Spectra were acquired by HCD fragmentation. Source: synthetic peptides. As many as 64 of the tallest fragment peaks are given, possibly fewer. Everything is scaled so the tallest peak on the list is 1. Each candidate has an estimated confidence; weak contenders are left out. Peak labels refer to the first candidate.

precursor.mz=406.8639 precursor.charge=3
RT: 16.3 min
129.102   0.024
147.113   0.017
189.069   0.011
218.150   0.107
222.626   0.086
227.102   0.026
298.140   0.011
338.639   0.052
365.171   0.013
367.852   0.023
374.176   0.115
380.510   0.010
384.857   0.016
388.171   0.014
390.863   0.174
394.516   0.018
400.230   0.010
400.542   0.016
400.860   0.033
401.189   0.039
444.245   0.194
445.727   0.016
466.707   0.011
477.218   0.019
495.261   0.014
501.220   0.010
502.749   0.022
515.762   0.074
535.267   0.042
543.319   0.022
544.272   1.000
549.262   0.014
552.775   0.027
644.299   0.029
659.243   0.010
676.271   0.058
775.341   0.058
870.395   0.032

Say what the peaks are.
129.102 is y1-H2O, 147.113 is y1, 189.069 is b2, 218.150 is y2, 222.626 is y4²⁺, 227.102 is internal-PE, 298.140 is internal-PEA, 338.639 is b6²⁺, 388.171 is b7²⁺, 400.860 is prec-H2O³⁺, 401.189 is prec-NH3³⁺, 444.245 is y4, 501.220 is b9²⁺, 515.762 is y9²⁺, 535.267 is y10-H2O²⁺, 543.319 is y5, 544.272 is y10²⁺, 659.243 is b6-NH3, 676.271 is b6, 775.341 is b7

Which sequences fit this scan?
1. MGTRDDVPEAK (prob. 0.99)

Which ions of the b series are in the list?
b2, b6, b7 and b9.

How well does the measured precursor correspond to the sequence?
The computed m/z is 406.8643; the error is therefore -1.0 ppm.

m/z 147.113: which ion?
Peak m/z 147.113 -> y1: the last residue (K), charge 1+.

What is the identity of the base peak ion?
m/z 544.272 is assigned as y10²⁺, that is, the last 10 residues (GTRDDVPEAK), charge 2+.